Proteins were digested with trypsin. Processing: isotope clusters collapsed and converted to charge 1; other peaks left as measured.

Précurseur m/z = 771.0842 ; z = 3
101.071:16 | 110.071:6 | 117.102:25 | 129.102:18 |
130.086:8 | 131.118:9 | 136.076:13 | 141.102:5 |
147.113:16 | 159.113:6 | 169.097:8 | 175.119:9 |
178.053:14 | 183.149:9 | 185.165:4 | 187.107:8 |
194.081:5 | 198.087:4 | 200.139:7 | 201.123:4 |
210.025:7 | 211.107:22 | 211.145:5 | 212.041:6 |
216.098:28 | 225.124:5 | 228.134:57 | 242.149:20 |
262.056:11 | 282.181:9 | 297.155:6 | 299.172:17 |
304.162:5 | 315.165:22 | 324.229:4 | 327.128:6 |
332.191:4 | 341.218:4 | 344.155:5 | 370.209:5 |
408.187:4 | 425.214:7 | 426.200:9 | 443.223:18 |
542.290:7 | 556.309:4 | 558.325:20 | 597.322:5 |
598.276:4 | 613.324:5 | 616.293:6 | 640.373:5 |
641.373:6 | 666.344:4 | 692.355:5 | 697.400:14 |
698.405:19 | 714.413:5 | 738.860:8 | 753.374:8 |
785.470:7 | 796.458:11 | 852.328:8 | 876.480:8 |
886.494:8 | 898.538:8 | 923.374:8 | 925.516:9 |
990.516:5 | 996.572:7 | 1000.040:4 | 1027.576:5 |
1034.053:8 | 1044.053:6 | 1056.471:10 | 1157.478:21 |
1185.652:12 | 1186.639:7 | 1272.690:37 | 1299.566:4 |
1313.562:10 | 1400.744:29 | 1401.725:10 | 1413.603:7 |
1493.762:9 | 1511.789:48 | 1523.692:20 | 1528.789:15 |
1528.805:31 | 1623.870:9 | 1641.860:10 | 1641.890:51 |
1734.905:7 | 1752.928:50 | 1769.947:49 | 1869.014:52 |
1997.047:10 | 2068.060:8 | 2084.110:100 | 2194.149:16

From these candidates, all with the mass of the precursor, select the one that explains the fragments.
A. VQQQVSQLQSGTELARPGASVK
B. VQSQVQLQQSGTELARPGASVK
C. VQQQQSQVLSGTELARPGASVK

Final answer: B, VQSQVQLQQSGTELARPGASVK. The number of matched b and y ions is 12 for A, 19 for B and 10 for C.

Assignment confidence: 99%
Identified fragments: {"Imm-Q": 101.071, "y1-H2O": 129.102, "y1-NH3": 130.086, "y1": 147.113, "internal-SV-CO": 159.113, "internal-SV-H2O": 169.097, "internal-SV": 187.107, "internal-QS-H2O": 198.087, "a2": 200.139, "b2-NH3": 211.107, "internal-QS": 216.098, "b2": 228.134, "internal-QL": 242.149, "b3-H2O": 297.155, "b3": 315.165, "internal-VQL": 341.218, "internal-QSQ": 344.155, "internal-QLQ": 370.209, "b4-H2O": 425.214, "b4-NH3": 426.200, "b4": 443.223, "b5": 542.290, "y11-NH3 2+": 556.309, "y6": 558.325, "y14-NH3 2+": 692.355, "y7-NH3": 697.400, "y7": 714.413, "y8": 785.470, "y17-H2O 2+": 876.480, "y9": 898.538, "y19-NH3 2+": 990.516, "y10": 1027.576, "y20-NH3 2+": 1034.053, "y12": 1185.652, "y13": 1272.690, "y14": 1400.744, "y15-NH3": 1511.789, "y15": 1528.805, "y16-H2O": 1623.870, "y16": 1641.890, "y17-NH3": 1752.928, "y17": 1769.947, "y18": 1869.014, "y19": 1997.047, "y20": 2084.110, "y21-H2O": 2194.149}